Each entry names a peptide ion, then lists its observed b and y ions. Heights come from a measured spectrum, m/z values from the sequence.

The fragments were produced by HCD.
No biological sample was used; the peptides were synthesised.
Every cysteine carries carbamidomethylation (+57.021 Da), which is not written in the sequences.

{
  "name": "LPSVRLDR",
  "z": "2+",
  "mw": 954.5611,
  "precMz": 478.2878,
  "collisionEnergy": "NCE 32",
  "mz": [175.119, 211.144, 280.169, 290.146, 298.176, 329.703, 373.219, 397.245, 403.230, 421.746, 553.346, 745.432, 781.457, 842.484],
  "intensity": [939, 94, 56, 20, 56, 66, 81, 17, 82, 999, 54, 62, 779, 59],
  "annotation": ["y1", "b2", "y4²⁺", "y2", "b3", "y5²⁺", "y6²⁺", "b4", "y3", "y7²⁺", "b5", "y6", "b7", "y7"]
}

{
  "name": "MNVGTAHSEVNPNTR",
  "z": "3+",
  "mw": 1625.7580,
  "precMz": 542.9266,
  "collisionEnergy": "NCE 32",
  "mz": [175.119, 244.135, 246.091, 276.167, 345.159, 390.210, 487.262, 527.257, 562.776, 601.305, 613.300, 641.810, 691.345, 700.374, 711.324, 748.366, 829.416, 916.448, 927.399, 1026.467, 1053.507, 1124.544],
  "intensity": [71, 143, 908, 35, 71, 69, 630, 495, 85, 363, 158, 999, 854, 222, 28, 686, 234, 706, 34, 29, 193, 63],
  "annotation": ["y1", "y4²⁺", "b2", "y2", "b3", "y3", "y4", "y9²⁺", "y10²⁺", "y5", "y11²⁺", "y12²⁺", "y13²⁺", "y6", "b7", "y14²⁺", "y7", "y8", "b9", "b10", "y9", "y10"]
}

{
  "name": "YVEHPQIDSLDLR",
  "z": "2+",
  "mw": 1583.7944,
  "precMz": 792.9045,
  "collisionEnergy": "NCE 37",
  "mz": [175.119, 263.139, 288.203, 392.182, 403.230, 528.788, 529.241, 597.317, 603.346, 718.373, 754.352, 831.457, 867.436, 959.516, 982.463, 1056.568, 1193.627, 1297.606, 1322.670],
  "intensity": [153, 112, 999, 21, 25, 64, 111, 36, 250, 83, 26, 96, 9, 83, 21, 933, 58, 47, 35],
  "annotation": ["y1", "b2", "y2", "b3", "y3", "y9²⁺", "b4", "y10²⁺", "y5", "y6", "b6", "y7", "b7", "y8", "b8", "y9", "y10", "b11", "y11"]
}

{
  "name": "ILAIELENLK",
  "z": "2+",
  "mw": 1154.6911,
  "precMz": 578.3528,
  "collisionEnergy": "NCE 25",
  "mz": [147.113, 227.175, 260.197, 298.213, 374.240, 411.297, 429.750, 465.269, 503.282, 521.811, 540.339, 616.366, 653.423, 745.409, 782.466, 858.493, 896.509, 929.530, 1009.593, 1042.614],
  "intensity": [26, 518, 17, 277, 40, 48, 22, 27, 66, 47, 36, 127, 7, 341, 5, 263, 11, 999, 8, 116],
  "annotation": ["y1", "b2", "y2", "b3", "y3", "b4", "y7²⁺", "y8²⁺", "y4", "y9²⁺", "b5", "y5", "b6", "y6", "b7", "y7", "b8", "y8", "b9", "y9"]
}

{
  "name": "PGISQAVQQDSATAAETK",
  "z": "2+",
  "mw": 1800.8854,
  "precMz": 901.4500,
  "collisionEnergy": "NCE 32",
  "mz": [147.113, 155.081, 248.160, 268.166, 355.198, 377.203, 448.240, 483.256, 519.277, 554.293, 620.325, 624.807, 653.362, 660.326, 691.362, 724.355, 767.871, 778.394, 781.420, 893.421, 909.479, 1021.480, 1024.506, 1111.538, 1149.538, 1182.575, 1248.607, 1283.623, 1319.644, 1354.660, 1425.697, 1447.702, 1534.734, 1554.740],
  "intensity": [251, 958, 999, 734, 546, 398, 655, 545, 547, 993, 502, 56, 965, 71, 244, 40, 59, 573, 412, 788, 212, 631, 257, 74, 977, 105, 869, 71, 734, 56, 75, 168, 373, 109],
  "annotation": ["y1", "b2", "y2", "b3", "b4", "y3", "y4", "b5", "y5", "b6", "y6", "y12²⁺", "b7", "y13²⁺", "y7", "y14²⁺", "y15²⁺", "y8", "b8", "y9", "b9", "y10", "b10", "b11", "y11", "b12", "y12", "b13", "y13", "b14", "b15", "y14", "y15", "b16"]
}

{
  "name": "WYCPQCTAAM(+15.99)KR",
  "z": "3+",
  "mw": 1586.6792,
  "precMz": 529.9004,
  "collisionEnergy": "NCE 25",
  "mz": [175.119, 347.189, 350.150, 510.181, 521.286, 539.760, 592.324, 619.776, 693.371, 701.307, 853.402, 1078.513],
  "intensity": [23, 11, 149, 112, 196, 565, 59, 999, 48, 360, 58, 19],
  "annotation": ["y1", "y6²⁺", "b2", "b3", "y4", "y9²⁺", "y5", "y10²⁺", "y6", "y11²⁺", "y7", "y9"]
}

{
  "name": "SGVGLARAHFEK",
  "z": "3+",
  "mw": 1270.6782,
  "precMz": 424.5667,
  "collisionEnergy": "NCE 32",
  "mz": [145.061, 147.113, 244.129, 276.155, 423.224, 429.733, 486.275, 514.785, 560.283, 564.320, 592.830, 631.320, 787.421, 858.458, 1028.564],
  "intensity": [119, 269, 43, 106, 100, 82, 69, 999, 30, 298, 331, 28, 18, 46, 31],
  "annotation": ["b2", "y1", "b3", "y2", "y3", "y7²⁺", "y8²⁺", "y9²⁺", "y4", "y10²⁺", "y11²⁺", "y5", "y6", "y7", "y9"]
}

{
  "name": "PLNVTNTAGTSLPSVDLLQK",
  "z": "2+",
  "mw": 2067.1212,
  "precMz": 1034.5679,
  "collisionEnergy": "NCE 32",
  "mz": [147.113, 211.144, 275.171, 325.187, 388.255, 424.255, 501.340, 525.303, 616.366, 899.520, 1012.604, 1099.636, 1200.683, 1257.705, 1328.742, 1429.790, 1543.833, 1644.880],
  "intensity": [80, 300, 188, 999, 142, 280, 207, 96, 199, 711, 110, 130, 100, 245, 179, 76, 106, 104],
  "annotation": ["y1", "b2", "y2", "b3", "y3", "b4", "y4", "b5", "y5", "y8", "y9", "y10", "y11", "y12", "y13", "y14", "y15", "y16"]
}

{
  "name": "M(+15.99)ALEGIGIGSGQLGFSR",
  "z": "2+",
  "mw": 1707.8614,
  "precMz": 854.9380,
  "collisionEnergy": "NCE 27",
  "mz": [175.119, 219.080, 262.151, 332.164, 409.219, 461.206, 466.241, 511.275, 518.228, 539.786, 579.325, 596.328, 624.838, 631.312, 688.333, 707.383, 745.902, 764.405, 801.417, 851.437, 858.439, 908.458, 945.471, 1002.492, 1021.543, 1078.564, 1130.551, 1191.648, 1243.635, 1248.670, 1300.657, 1377.712, 1447.725, 1490.796, 1561.833],
  "intensity": [20, 261, 69, 361, 29, 164, 135, 5, 165, 6, 67, 14, 18, 165, 111, 22, 40, 105, 80, 122, 17, 766, 7, 5, 165, 999, 12, 116, 21, 429, 7, 308, 11, 73, 12],
  "annotation": ["y1", "b2", "y2", "b3", "y3", "b4", "y4", "y10²⁺", "b5", "y11²⁺", "y5", "y12²⁺", "y13²⁺", "b6", "b7", "y6", "y15²⁺", "y7", "b8", "y8", "b9", "y9", "b10", "b11", "y10", "y11", "b12", "y12", "b13", "y13", "b14", "y14", "b15", "y15", "y16"]
}

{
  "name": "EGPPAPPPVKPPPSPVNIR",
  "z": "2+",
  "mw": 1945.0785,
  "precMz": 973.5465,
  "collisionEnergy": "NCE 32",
  "mz": [175.119, 284.124, 288.203, 381.177, 402.246, 452.214, 488.782, 501.314, 549.267, 552.830, 598.367, 646.320, 650.890, 685.399, 699.417, 743.372, 747.943, 782.452, 783.462, 831.988, 842.441, 879.505, 880.515, 909.025, 970.536, 976.557, 1067.588, 1104.652, 1203.721, 1300.774, 1397.826, 1494.879, 1565.916, 1662.969],
  "intensity": [48, 76, 9, 36, 9, 177, 52, 5, 85, 25, 36, 28, 41, 12, 265, 5, 716, 30, 25, 28, 29, 103, 278, 50, 19, 999, 12, 96, 19, 148, 232, 395, 32, 45],
  "annotation": ["y1", "b3", "y2", "b4", "y3", "b5", "y9²⁺", "y4", "b6", "y10²⁺", "y5", "b7", "y12²⁺", "y6", "y13²⁺", "b8", "y14²⁺", "y7", "y15²⁺", "y16²⁺", "b9", "y8", "y17²⁺", "y18²⁺", "b10", "y9", "b11", "y10", "y11", "y12", "y13", "y14", "y15", "y16"]
}